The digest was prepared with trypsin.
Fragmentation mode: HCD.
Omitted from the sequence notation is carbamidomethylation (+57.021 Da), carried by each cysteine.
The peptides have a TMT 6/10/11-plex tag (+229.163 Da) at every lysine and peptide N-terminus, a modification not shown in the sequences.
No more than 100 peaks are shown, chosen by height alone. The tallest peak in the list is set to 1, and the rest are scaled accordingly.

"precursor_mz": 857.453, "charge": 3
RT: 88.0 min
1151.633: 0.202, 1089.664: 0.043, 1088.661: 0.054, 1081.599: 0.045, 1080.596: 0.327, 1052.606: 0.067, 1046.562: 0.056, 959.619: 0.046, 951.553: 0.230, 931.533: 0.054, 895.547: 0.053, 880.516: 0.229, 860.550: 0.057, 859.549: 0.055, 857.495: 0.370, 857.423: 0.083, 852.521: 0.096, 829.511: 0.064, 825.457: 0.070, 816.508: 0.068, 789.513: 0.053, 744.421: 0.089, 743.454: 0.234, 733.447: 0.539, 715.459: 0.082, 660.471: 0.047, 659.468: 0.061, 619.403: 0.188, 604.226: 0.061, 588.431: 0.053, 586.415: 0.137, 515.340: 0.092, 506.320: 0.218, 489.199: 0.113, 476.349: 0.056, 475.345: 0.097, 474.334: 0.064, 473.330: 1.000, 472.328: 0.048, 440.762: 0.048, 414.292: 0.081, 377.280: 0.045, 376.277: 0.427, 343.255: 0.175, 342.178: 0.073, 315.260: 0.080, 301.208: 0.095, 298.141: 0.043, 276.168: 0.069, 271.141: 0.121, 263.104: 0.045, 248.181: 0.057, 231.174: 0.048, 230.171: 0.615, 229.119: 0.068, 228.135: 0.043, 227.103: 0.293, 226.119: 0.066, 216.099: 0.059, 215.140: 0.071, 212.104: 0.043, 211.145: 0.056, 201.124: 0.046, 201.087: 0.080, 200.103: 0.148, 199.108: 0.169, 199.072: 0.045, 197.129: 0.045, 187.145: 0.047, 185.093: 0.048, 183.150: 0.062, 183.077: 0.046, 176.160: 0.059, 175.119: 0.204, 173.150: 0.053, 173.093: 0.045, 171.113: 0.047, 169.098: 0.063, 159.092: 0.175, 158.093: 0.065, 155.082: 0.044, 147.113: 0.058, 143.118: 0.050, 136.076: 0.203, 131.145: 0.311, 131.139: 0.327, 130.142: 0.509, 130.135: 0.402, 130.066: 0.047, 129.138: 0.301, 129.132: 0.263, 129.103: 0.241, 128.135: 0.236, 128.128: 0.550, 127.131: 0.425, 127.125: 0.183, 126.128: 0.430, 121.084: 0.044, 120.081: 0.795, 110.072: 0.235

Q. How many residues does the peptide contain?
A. Length: 18 residues.

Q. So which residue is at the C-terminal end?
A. K (lysine).

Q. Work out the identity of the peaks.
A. y1 +K = 376.277, y2 +P = 473.330, y3 +L = 586.415, y4 +E = 715.459, y5 +T = 816.508, y6 +D = 931.533, y7 +D = 1046.562, b1 +L = 343.255, b2 +Y = 506.320, b3 +L = 619.403, b4 +N = 733.447, b5 +F = 880.516, b6 +A = 951.553, b7 +E = 1080.596, b8 +A = 1151.633, a1 = 315.260, a5 = 852.521, a7 = 1052.606, int AP = 169.098, int AE-CO = 173.093, int AE-H2O = 183.077, int LP-CO = 183.150, int PE-CO = 199.108, int AE = 201.087, int LP = 211.145, int PE = 227.103, int LN = 228.135, int FD = 263.104, int EAP = 298.141, int PEFD = 489.199, int PEFDD = 604.226, immonium F = 120.081, immonium Y = 136.076, whole tag = 230.171, reporter ion = 126.128, reporter ion = 127.125, reporter ion = 127.131, reporter ion = 128.128, reporter ion = 128.135, reporter ion = 129.132, reporter ion = 129.138, reporter ion = 130.135, reporter ion = 130.142, reporter ion = 131.139, reporter ion = 131.145, immonium F M+1 = 121.084, whole tag M+1 = 231.174, y1 M+1 = 377.280, y2 M+1 = 474.334, b7 M+1 = 1081.599

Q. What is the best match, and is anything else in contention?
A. LYLNFAEAPEFDDTELPK [99%]

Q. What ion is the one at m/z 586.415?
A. At m/z 586.415: y3, corresponding to the last 3 residues (LPK), charge 1+.